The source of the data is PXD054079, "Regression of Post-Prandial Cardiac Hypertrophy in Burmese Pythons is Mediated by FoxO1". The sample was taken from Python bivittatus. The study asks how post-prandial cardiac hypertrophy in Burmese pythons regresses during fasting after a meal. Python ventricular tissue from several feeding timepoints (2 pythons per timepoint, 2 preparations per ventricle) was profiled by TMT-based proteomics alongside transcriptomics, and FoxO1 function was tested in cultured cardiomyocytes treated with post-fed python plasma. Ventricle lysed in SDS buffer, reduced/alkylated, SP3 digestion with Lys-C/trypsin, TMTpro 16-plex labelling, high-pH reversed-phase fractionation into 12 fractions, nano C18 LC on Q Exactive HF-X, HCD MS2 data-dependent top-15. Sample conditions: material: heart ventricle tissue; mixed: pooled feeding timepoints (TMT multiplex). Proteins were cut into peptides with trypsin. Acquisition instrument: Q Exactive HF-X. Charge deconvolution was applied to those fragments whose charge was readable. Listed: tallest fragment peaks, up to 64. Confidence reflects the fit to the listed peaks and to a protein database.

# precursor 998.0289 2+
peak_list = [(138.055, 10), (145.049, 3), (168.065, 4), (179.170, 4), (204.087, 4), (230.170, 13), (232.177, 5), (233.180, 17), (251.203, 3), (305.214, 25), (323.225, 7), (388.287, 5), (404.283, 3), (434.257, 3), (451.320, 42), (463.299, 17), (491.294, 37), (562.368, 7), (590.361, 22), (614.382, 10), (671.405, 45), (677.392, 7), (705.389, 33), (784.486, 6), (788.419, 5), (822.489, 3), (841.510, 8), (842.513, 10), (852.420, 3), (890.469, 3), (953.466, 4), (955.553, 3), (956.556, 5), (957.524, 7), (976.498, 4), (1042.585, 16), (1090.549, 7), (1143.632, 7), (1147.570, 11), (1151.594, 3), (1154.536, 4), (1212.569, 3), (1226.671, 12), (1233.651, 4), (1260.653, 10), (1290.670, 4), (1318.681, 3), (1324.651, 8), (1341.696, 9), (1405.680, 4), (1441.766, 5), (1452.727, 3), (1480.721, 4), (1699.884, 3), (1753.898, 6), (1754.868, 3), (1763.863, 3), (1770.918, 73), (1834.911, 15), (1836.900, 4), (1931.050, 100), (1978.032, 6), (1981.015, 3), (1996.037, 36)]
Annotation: 451.320: y(1); 614.382: y(2); 671.405: y(3); 784.486: y(4); 841.510: y(5); 955.553: y(6); 1042.585: y(7); 1143.632: y(8); 1290.670: y(9); 491.294: b(1); 590.361: b(2); 705.389: b(3); 852.420: b(4); 953.466: b(5); 1154.536: b(7); 1324.651: b(9); 1226.671: y(9)-64; 1341.696: y(10)-64; 1090.549: b(7)-64; 1147.570: b(8)-64; 1260.653: b(9)-64; 463.299: a(1); 562.368: a(2); 677.392: a(3); 305.214: tag ion
Peptide: (tmtpro)-WVDM(ox)TSNGIGYK(tmtpro), 99%
Precursor mass error: +0.2 ppm | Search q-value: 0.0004